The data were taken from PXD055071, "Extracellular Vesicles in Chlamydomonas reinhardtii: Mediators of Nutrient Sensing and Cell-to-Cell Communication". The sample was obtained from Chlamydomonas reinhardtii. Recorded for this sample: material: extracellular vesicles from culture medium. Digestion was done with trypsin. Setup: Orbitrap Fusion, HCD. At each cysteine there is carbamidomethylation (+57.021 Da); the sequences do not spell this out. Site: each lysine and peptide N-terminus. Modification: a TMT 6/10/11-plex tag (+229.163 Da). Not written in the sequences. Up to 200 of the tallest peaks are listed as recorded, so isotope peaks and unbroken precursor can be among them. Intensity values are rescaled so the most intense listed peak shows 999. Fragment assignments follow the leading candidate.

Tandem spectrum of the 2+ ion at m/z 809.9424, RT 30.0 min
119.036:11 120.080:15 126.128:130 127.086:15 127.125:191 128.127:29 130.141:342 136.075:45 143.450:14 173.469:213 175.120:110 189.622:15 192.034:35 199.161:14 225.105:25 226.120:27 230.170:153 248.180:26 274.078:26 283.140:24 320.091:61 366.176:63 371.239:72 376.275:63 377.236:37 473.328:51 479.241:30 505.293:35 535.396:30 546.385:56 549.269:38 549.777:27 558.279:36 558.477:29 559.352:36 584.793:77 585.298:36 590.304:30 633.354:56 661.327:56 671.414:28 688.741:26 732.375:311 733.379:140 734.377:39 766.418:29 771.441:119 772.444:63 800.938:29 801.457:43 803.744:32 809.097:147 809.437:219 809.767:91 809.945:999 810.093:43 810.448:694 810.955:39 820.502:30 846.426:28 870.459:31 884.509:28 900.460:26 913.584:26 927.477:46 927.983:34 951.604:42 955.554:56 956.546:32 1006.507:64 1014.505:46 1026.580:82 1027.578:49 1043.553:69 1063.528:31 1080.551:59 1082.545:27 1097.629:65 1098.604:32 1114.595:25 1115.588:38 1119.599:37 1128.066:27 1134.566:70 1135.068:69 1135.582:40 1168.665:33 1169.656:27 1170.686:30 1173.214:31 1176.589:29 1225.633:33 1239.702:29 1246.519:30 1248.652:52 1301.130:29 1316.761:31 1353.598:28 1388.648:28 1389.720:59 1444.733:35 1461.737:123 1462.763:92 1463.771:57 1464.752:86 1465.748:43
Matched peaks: 120.08 immonium F; 126.13 reporter ion; 127.13 reporter ion; 128.13 reporter ion; 130.14 reporter ion; 175.12 y1; 230.17 intact tag; 371.24 y3; 377.24 b1; 505.29 b2; 633.35 b4; 800.94 precursor-H2O(2+); 809.95 precursor(2+); 810.45 precursor(2+) iso1; 810.96 precursor(2+) iso2; 1006.51 b7; 1043.55 y9; 1114.60 y10; 1119.60 b8; 1225.63 y11-NH3; 1248.65 b9
First choice: FQAGPFEIEPVR
Chance of being right: 99%
Could also be: nothing close
Modified residues: only the fixed ones | Elemental formula: C73[13C]4H116N17[15N]O20 | Calculated mass: 1617.8718 Da | Precursor error: -0.9 ppm | Intensity explained: 42% | Bonds covered: 8 of 11 | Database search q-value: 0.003 | Protein match: Chloroplast RNase J variant 1 (RNJ1, B2YFW5) | Protein's organism: Chlamydomonas reinhardtii | Measured neutral mass: 1617.870 Da | Order not shown by the fragments: P5-E7, P10-V11